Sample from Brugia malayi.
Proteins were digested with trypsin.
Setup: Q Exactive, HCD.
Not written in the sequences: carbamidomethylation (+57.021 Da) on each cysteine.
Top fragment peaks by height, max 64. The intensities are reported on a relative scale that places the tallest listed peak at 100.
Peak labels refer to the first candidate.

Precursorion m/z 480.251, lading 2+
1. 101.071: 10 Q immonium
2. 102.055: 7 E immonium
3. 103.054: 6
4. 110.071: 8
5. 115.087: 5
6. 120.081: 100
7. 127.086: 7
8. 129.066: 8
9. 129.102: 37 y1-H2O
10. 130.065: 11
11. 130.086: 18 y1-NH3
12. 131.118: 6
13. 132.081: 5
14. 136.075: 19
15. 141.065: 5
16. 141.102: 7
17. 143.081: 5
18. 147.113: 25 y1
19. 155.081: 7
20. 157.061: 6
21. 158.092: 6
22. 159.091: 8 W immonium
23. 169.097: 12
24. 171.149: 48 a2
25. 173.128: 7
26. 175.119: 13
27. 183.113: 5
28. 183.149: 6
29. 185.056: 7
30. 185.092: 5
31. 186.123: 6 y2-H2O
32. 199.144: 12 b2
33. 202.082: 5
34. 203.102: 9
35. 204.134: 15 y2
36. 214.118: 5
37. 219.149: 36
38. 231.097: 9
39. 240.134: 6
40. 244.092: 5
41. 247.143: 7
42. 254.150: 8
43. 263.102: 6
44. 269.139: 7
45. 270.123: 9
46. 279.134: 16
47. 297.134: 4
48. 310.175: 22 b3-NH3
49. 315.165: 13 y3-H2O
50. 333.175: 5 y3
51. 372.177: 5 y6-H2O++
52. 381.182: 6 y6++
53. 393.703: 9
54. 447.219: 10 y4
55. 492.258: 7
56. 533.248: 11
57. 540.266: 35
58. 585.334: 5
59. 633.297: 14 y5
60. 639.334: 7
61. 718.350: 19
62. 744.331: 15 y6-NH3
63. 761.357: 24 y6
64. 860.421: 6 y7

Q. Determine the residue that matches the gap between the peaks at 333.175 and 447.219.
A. Gap of 114.044 observed, consistent with residue mass 114.043 for asparagine (N).

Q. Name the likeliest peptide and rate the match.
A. VVQWNEGK
Match probability: 99%